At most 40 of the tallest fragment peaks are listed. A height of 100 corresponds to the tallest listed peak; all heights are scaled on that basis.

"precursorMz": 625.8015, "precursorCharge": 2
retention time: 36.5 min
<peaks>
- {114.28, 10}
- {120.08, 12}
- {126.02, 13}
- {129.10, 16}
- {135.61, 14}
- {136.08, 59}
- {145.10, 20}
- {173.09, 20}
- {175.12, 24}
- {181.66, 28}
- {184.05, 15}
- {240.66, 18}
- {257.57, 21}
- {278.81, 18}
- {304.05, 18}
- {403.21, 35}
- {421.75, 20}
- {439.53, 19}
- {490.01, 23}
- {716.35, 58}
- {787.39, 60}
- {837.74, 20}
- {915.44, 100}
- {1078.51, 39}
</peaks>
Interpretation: TAYGAAGQQPMR 0.99
From protein: Uncharacterized protein Rv0499 (Rv0499, P9WKT9)
Residues: 55-66
Organism: Mycobacterium tuberculosis
Stretches of unproven order: T1-A2, G4-A5, G7-Q9, P10-M11
Identified fragments:
<peaks>
- {114.28, 10} (none)
- {120.08, 12} (none)
- {126.02, 13} (none)
- {129.10, 16} (none)
- {135.61, 14} (none)
- {136.08, 59} (immonium Y)
- {145.10, 20} (a_2)
- {173.09, 20} (b_2)
- {175.12, 24} (y_1)
- {181.66, 28} (none)
- {184.05, 15} (none)
- {240.66, 18} (none)
- {257.57, 21} (none)
- {278.81, 18} (none)
- {304.05, 18} (none)
- {403.21, 35} (y_3)
- {421.75, 20} (none)
- {439.53, 19} (none)
- {490.01, 23} (none)
- {716.35, 58} (y_6)
- {787.39, 60} (y_7)
- {837.74, 20} (none)
- {915.44, 100} (y_9)
- {1078.51, 39} (y_10)
</peaks>

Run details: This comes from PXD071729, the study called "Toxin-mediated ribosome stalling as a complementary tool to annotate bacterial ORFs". Species: Mycobacterium tuberculosis H37Rv. The protease here was trypsin. Instrument: Orbitrap Eclipse.